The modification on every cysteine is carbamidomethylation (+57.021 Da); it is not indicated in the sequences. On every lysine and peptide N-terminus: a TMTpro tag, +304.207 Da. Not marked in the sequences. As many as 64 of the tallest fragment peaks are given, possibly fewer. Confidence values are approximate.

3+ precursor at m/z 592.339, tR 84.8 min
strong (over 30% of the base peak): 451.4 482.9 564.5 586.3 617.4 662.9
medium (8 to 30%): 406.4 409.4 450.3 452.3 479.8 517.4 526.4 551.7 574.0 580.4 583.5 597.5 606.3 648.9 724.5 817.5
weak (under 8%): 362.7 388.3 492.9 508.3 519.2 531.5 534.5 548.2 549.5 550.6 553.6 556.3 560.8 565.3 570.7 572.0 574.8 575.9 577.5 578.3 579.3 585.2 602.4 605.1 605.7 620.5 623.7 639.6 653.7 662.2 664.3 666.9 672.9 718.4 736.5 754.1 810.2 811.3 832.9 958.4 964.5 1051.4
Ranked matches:
1. AVNEVFSCIK (prob. 99%)
PTMs: only the fixed ones; Chemical formula: C67[13C]14H133N15[15N]4O22S; Calculated mass: 1773.9944 Da; Explained intensity: 57%; Backbone bonds with an ion: 6 of 9; From protein: F-box only protein 38 (FBXO38, Q6PIJ6); Protein positions: 394-403; Organism: Homo sapiens; Stretches of unproven order: A1-E4
Ions assigned:
  451.4 y(1)
  662.9 b(9) 2+
  564.5 y(2)
  482.9 b(6) 2+
  586.3 p-H2O 3+
  526.4 b(7) 2+
  409.4 b(5) 2+
  597.5 b(8)-H2O 2+
  517.4 b(7)-H2O 2+
  817.5 b(5)
  406.4 y(4) 2+
  452.3 y(1) iso1
  606.3 b(8) 2+
  479.8 y(5) 2+
  724.5 y(3)
  964.5 b(6)
  718.4 b(4)
  565.3 y(2) iso1

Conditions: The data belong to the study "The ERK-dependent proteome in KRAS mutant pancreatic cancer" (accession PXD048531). Source species: Homo sapiens. Conditions of this sample: material: cultured cells; health: pancreatic ductal adenocarcinoma (KRAS mutant); extract: total peptides (global proteome); multiplexed conditions: SCH772984 1 uM vs vehicle (DMSO), 1 h and 24 h; fraction: 15. Cleavage enzyme: trypsin. Spectra were recorded on Orbitrap Fusion Lumos using CID fragmentation. MS2 resolution: low (0.5 m/z tolerance).